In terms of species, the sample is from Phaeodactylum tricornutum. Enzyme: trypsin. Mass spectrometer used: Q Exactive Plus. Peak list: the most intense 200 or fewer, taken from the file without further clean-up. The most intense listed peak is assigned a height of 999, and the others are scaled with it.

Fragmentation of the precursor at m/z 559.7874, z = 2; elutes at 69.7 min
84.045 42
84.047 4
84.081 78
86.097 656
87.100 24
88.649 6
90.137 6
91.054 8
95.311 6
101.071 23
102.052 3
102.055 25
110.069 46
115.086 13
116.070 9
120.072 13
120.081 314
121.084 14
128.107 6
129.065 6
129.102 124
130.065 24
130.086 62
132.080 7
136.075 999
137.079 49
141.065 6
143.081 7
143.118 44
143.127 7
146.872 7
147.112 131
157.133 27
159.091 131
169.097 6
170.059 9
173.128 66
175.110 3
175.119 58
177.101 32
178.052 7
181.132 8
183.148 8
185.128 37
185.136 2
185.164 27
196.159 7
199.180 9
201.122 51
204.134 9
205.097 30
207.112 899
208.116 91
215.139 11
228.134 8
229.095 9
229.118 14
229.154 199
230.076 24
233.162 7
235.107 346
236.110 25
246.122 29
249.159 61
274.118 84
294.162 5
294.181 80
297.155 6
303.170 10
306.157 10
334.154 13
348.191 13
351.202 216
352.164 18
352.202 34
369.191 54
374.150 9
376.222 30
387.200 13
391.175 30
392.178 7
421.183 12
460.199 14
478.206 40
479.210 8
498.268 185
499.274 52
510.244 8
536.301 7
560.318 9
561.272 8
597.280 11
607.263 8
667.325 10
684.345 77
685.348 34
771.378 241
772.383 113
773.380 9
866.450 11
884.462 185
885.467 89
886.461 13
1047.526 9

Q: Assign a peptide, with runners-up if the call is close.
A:
1. AYLSWFGFK | high

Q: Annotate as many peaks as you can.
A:
136.08  imm Y
207.11  a2
86.10  imm L/I
235.11  b2
120.08  imm F
771.38  y6
351.20  y3
498.27  y4
884.46  y7
147.11  y1
159.09  imm W
129.10  y1-H2O
772.38  y6 isotope
208.12  a2 isotope
885.47  y7 isotope
274.12  SW internal
294.18  y2
84.08  imm K-NH3
684.35  y5
173.13  LS-CO internal
130.09  y1-NH3
369.19  LSW-H2O internal
499.27  y4 isotope
201.12  LS internal
137.08  imm Y isotope
478.21  SWFG internal
685.35  y5 isotope
352.20  y3 isotope
177.10  FG-CO internal
205.10  FG internal
391.18  WFG internal
246.12  SW-CO internal
236.11  b2 isotope
87.10  imm L/I isotope
352.16  FGF internal
121.08  imm F isotope
387.20  LSW internal
348.19  b3
334.15  WF internal
421.18  SWF internal
866.45  y7-H2O
306.16  WF-CO internal
667.33  y5-NH3
1047.53  y8
773.38  y6 2nd isotope
479.21  SWFG internal isotope
392.18  WFG internal isotope